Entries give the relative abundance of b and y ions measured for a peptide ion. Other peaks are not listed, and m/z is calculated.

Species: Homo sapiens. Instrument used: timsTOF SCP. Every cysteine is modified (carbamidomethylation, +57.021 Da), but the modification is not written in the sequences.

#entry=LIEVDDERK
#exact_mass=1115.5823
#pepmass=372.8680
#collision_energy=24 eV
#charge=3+
890.421  66 (y7),
761.379  91 (y6),
662.310  45 (y5),
547.283  58 (y4),
445.714  100 (y7++),
432.257  96 (y3),
381.193  69 (y6++),
356.218  63 (b3),
303.214  90 (y2),
274.145  16 (y4++)
//

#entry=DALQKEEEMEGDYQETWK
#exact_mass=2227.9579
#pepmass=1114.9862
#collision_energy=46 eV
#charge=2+
1026.453  13 (y8),
854.404  46 (y6),
814.394  65 (b7),
685.352  100 (b6),
428.214  73 (b4)
//

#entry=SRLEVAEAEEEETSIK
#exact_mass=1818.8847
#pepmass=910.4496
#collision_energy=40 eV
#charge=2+
1372.623  6 (b12),
1243.580  48 (b11),
985.495  35 (b9),
964.447  100 (y8),
856.452  25 (b8),
706.362  14 (y6),
656.373  69 (b6),
585.336  59 (b5),
577.319  25 (y5),
486.267  73 (b4),
448.277  67 (y4),
347.229  56 (y3)
//

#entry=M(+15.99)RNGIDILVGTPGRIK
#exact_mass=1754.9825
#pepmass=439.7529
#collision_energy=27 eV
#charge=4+
816.403  62 (b7),
728.441  92 (y7),
703.319  96 (b6),
671.420  65 (y6),
588.292  94 (b5),
570.372  70 (y5),
475.208  100 (b4),
418.187  70 (b3),
304.144  74 (b2)
//

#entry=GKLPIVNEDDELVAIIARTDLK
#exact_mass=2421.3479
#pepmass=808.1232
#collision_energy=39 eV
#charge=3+
1119.123  35 (y20++),
1099.683  46 (y10),
1082.086  41 (b20++),
1062.581  77 (y19++),
1000.615  71 (y9),
966.525  55 (b9),
957.513  62 (y17++),
929.578  55 (y8),
907.978  69 (y16++),
816.494  28 (y7),
803.938  69 (b15++),
786.436  100 (y14++),
722.456  29 (b7),
703.410  33 (y6),
632.373  47 (y5),
608.413  55 (b6),
605.801  48 (b11++),
509.345  40 (b5),
500.811  51 (y9++),
476.271  59 (y4),
396.261  44 (b4),
375.224  73 (y3),
299.208  69 (b3),
260.197  53 (y2)
//

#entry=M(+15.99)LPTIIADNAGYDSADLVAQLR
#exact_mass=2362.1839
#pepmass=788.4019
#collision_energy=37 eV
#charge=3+
1307.659  4 (y12),
1276.624  19 (b12),
1250.638  29 (y11),
1113.561  28 (b11),
1087.574  26 (y10),
1056.539  32 (b10),
1052.039  44 (y20++),
985.502  31 (b9),
972.547  27 (y9),
885.515  32 (y8),
814.478  38 (y7),
756.432  37 (b7),
699.451  53 (y6),
685.395  40 (b6),
625.822  52 (y11++),
586.367  48 (y5),
572.311  100 (b5),
487.299  70 (y4),
486.777  64 (y9++),
459.227  33 (b4),
416.262  26 (y3)
//

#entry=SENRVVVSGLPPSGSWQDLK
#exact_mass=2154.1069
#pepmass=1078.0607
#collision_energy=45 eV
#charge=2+
1284.658  44 (y12),
1235.674  53 (b12),
1114.553  88 (y10),
1041.569  63 (b10),
586.294  100 (b5),
503.282  79 (y4),
260.197  13 (y2)
//

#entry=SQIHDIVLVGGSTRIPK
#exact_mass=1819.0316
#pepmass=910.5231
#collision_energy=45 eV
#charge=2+
1354.805  32 (y13),
1239.778  44 (y12),
1062.594  41 (b10),
1027.626  46 (y10),
1005.573  13 (b9),
914.542  30 (y9),
906.504  15 (b8),
815.473  100 (y8),
793.420  57 (b7),
758.452  58 (y7),
694.352  28 (b6),
581.268  28 (b5),
513.351  62 (y4),
466.241  70 (b4),
329.182  58 (b3),
216.098  39 (b2)
//

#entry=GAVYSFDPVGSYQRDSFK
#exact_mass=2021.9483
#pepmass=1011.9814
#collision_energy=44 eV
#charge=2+
1283.638  16 (y11),
780.400  33 (y6),
740.325  59 (b7),
652.341  45 (y5),
478.230  100 (b5),
391.198  74 (b4),
381.213  74 (y3),
294.181  82 (y2)
//

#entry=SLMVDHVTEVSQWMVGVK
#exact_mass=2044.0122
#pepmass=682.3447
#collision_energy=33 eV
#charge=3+
1362.709  43 (y12),
1033.550  33 (y9),
1012.477  15 (b9),
934.482  48 (y8),
922.955  100 (y16++),
883.434  56 (b8),
857.435  69 (y15++),
847.449  18 (y7),
807.901  49 (y14++),
782.387  32 (b7),
750.387  82 (y13++),
719.391  56 (y6),
683.318  5 (b6),
581.800  6 (y10++),
556.276  57 (b10++),
533.312  70 (y5),
506.742  46 (b9++),
467.744  83 (y8++),
402.271  54 (y4),
332.164  39 (b3),
303.203  87 (y3)
//

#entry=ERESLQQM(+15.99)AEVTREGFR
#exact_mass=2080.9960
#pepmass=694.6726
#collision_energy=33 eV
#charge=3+
1218.542  15 (b10),
898.933  54 (y15++),
834.412  15 (y14++),
743.368  80 (b6),
734.354  45 (y12++),
664.353  51 (y5),
615.310  70 (b5),
508.251  70 (y4),
502.226  100 (b4),
436.217  91 (b7++),
432.738  95 (y7++),
415.194  62 (b3),
379.209  41 (y3)
//

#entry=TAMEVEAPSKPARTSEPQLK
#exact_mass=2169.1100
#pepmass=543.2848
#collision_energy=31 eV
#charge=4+
1254.716  47 (y11),
1126.621  35 (y10),
934.000  63 (y17++),
869.478  96 (y16++),
819.944  38 (y15++),
755.423  71 (y14++),
719.904  66 (y13++),
661.286  35 (b6),
627.862  99 (y11++),
614.351  74 (y5),
563.814  100 (y10++),
532.244  46 (b5),
515.288  80 (y9++),
485.308  12 (y4),
433.175  51 (b4)
//

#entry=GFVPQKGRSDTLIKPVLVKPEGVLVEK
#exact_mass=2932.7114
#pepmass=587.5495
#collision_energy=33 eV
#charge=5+
998.588  52 (y9),
870.494  52 (b8),
870.493  45 (y8),
773.440  38 (y7),
767.982  65 (y14++),
764.436  100 (b14++),
703.935  70 (y13++),
655.408  50 (y12++),
644.398  51 (y6),
643.846  74 (b12++),
605.874  87 (y11++),
499.798  70 (y9++),
488.308  65 (y4),
479.267  13 (b9++),
435.751  72 (b8++),
435.750  48 (y8++),
375.224  40 (y3),
276.155  65 (y2)
//

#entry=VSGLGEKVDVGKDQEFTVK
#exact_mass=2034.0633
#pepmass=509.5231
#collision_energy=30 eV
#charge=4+
1265.637  26 (y11),
1150.610  43 (y10),
1051.542  40 (y9),
994.520  62 (y8),
896.478  62 (y16++),
885.468  36 (b9),
866.425  79 (y7),
844.928  53 (b16++),
839.936  100 (y15++),
751.398  49 (y6),
746.904  61 (y13++),
682.856  26 (y12++),
671.372  62 (b7),
633.322  68 (y11++),
623.340  49 (y5),
585.330  36 (b12++),
575.809  67 (y10++),
543.277  80 (b6),
526.275  70 (y9++),
497.764  81 (y8++),
494.297  33 (y4),
414.235  86 (b5),
385.724  77 (b8++),
357.213  58 (b4),
347.229  51 (y3),
312.174  18 (y5++),
246.181  82 (y2)
//